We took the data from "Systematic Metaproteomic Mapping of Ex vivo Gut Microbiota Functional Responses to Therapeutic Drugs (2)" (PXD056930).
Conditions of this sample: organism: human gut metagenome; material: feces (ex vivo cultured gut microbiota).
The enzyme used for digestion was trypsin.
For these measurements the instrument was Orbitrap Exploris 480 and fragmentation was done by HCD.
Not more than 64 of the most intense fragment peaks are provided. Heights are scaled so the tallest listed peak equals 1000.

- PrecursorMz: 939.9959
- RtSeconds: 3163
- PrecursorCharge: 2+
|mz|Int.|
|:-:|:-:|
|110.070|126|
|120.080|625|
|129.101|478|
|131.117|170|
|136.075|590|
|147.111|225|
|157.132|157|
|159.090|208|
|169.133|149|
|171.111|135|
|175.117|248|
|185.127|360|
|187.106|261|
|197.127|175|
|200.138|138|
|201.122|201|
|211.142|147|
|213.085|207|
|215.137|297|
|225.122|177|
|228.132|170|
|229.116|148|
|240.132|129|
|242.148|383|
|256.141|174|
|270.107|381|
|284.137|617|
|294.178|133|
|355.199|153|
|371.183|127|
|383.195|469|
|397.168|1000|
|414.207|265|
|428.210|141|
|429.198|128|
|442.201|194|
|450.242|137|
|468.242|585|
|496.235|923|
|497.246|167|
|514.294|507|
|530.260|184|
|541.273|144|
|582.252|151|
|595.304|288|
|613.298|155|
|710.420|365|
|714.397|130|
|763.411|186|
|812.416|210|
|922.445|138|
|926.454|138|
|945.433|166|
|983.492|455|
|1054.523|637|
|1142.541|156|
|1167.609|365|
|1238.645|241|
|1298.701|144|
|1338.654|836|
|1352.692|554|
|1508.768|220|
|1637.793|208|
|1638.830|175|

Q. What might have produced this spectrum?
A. {"IQEGVNALAGYAEIFQR": 0.90}

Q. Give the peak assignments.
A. [(175.117, "y1 +R"), (450.242, "y3 +FQ"), (763.411, "y6 +AEI"), (983.492, "y8 +GY"), (1054.523, "y9 +A"), (1167.609, "y10 +L"), (1238.645, "y11 +A"), (1352.692, "y12 +N"), (1508.768, "y14 +GV"), (242.148, "b2 +IQ"), (428.210, "b4 +EG"), (225.122, "b2-NH3"), (120.080, "imm. F"), (136.075, "imm. Y")]

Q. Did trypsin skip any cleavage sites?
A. No missed sites.

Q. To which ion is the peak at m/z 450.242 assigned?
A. m/z 450.242 is identified as y3, representing the last 3 residues (FQR), charge 1+.

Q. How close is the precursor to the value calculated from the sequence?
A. theoretical_mz=939.9891; error=+7.3 ppm.